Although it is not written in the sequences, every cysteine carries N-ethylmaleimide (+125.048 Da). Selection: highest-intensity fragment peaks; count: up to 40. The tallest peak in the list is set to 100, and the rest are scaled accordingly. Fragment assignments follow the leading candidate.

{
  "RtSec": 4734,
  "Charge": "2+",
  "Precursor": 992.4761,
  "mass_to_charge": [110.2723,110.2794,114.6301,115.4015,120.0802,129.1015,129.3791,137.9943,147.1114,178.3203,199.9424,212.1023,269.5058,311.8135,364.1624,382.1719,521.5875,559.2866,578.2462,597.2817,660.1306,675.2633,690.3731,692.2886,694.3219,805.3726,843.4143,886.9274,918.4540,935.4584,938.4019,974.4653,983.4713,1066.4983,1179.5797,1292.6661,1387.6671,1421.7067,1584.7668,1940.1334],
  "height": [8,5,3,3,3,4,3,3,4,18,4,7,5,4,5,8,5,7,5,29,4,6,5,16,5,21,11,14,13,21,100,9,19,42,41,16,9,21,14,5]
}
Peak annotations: {"y(8)": 938.4019, "y(9)": 1066.4983, "y(10)": 1179.5797, "y(5)": 597.2817, "y(12)": 1421.7067, "y(16)^2": 935.4584, "b(7)": 805.3726, "precursor-18^2": 983.4713, "b(6)": 692.2886, "y(11)": 1292.6661, "y(13)": 1584.7668, "y(15)^2": 886.9274, "b(8)": 918.4540, "y(14)^2": 843.4143, "b(12)": 1387.6671, "b(4)-18": 382.1719, "b(2)": 212.1023, "b(6)-17": 675.2633, "int. PSTYE": 578.2462, "imm. F": 120.0802}
Top hit: NPSTYEILKPEDFGMSR
Probability: 0.99
Also possible: none in contention
Chemical formula: C87H134N22O29S
Theoretical neutral mass: 1982.9408 Da
Precursor mass error: -1.6 ppm
Matched intensity: 79%
Backbone bonds with an ion: 10 of 16
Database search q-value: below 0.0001
Neutral mass: 1982.938 Da
Cleavage: one end was not made by the enzyme

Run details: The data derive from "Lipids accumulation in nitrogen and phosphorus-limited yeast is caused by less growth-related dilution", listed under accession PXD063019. Species in the dataset: Yarrowia lipolytica and Rhodotorula toruloides. Recorded for this sample: strain: IFO0880; material: cells; method: label-free data-dependent acquisition, Orbitrap Fusion Lumos. enzyme=trypsin. Precursors were fragmented using HCD.